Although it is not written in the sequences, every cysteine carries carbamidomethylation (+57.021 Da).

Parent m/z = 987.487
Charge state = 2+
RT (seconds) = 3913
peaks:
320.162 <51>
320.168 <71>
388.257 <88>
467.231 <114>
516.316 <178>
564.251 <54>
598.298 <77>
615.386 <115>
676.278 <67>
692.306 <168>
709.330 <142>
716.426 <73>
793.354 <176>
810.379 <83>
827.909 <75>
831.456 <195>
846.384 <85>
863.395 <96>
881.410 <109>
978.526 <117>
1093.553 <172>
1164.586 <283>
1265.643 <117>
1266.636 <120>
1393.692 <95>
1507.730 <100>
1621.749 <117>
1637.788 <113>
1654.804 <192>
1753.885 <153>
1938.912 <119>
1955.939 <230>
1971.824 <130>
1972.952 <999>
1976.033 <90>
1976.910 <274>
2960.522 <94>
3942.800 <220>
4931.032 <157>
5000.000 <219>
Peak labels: y(3) +QIK = 388.257, y(4) +Q = 516.316, y(5) +V = 615.386, y(6) +T = 716.426, y(7) +D = 831.456, y(8) +F = 978.526, y(9) +D = 1093.553, y(10) +A = 1164.586, y(11) +T = 1265.643, y(12) +Q = 1393.692, y(13) +N = 1507.730, y(14) +F = 1654.804, y(14)^2+ = 827.909, y(15) +V = 1753.885, b(3) +GYV = 320.162, b(4) +F = 467.231, b(6) +NQ = 709.330, b(7) +T = 810.379, b(8) +A = 881.410, y(14)-NH3 = 1637.788, b(5)-NH3 = 564.251, b(6)-NH3 = 692.306, b(7)-NH3 = 793.354, b(8)-H2O = 863.395, y(11) isotope = 1266.636
Proposed sequence: GYVFNQTADFDTVQQIK
Confidence: almost certain, 99%
Other contenders: -
Theoretical neutral mass: 1972.9531 Da; Matched intensity: 52%; Bond coverage: 13 of 16; Stretches of unproven order: G1-Y2, Q15-K17

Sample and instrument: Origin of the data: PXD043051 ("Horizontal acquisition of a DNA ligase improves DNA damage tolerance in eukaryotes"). The biological source of the sample is Adineta vaga. Sample conditions: material: whole animal soluble protein extract. enzyme=trypsin. Instrument | timsTOF Pro.